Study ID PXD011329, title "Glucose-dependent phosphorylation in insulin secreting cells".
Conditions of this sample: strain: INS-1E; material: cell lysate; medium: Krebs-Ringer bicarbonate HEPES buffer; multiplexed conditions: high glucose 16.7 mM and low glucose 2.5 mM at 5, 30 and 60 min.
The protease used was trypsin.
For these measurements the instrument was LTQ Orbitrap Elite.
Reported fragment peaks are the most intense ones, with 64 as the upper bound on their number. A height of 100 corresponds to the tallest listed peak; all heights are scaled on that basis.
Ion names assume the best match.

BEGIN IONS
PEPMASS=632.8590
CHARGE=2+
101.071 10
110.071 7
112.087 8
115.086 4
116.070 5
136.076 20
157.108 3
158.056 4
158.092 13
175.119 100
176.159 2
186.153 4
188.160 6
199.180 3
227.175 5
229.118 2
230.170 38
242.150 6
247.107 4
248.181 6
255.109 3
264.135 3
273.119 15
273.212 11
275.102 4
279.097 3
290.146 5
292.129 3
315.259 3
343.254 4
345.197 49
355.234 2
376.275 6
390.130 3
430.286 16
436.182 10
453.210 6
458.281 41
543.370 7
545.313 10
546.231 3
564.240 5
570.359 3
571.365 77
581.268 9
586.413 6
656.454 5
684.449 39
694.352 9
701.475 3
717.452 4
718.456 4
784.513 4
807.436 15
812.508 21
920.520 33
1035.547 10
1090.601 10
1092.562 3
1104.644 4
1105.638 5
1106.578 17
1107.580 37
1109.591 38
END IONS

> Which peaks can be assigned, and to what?
- y1, 175.119
- y2, 290.146
- y3, 453.210
- y4, 581.268
- y5, 694.352
- y6, 807.436
- y7, 920.520
- b1, 345.197
- b2, 458.281
- b3, 571.365
- b4, 684.449
- b5, 812.508
- b7, 1090.601
- y1-H2O, 157.108
- y1-NH3, 158.092
- y2-NH3, 273.119
- y3-NH3, 436.182
- y4-NH3, 564.240
- a2, 430.286
- a3, 543.370
- a4, 656.454
- a5, 784.513
- IL-CO internal, 199.180
- IL internal, 227.175
- IQ internal, 242.150
- QY-CO internal, 264.135
- YD internal, 279.097
- QY internal, 292.129
- LIQ internal, 355.234
- imm(Q), 101.071
- imm(R-NH3), 112.087
- imm(Y), 136.076
- intact tag, 230.170

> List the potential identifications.
  [TMT6plex]-DILIQYDR	99%

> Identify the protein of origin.
Small ribosomal subunit protein uS9 (Rps16, P62250), residues 110 to 117 (not unique: other genes encoding it, 4).

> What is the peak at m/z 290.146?
At m/z 290.146: y2, corresponding to the last 2 residues (DR), charge 1+.

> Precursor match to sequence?
Calc. m/z 632.8586, error +0.7 ppm.

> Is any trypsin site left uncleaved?
It has none.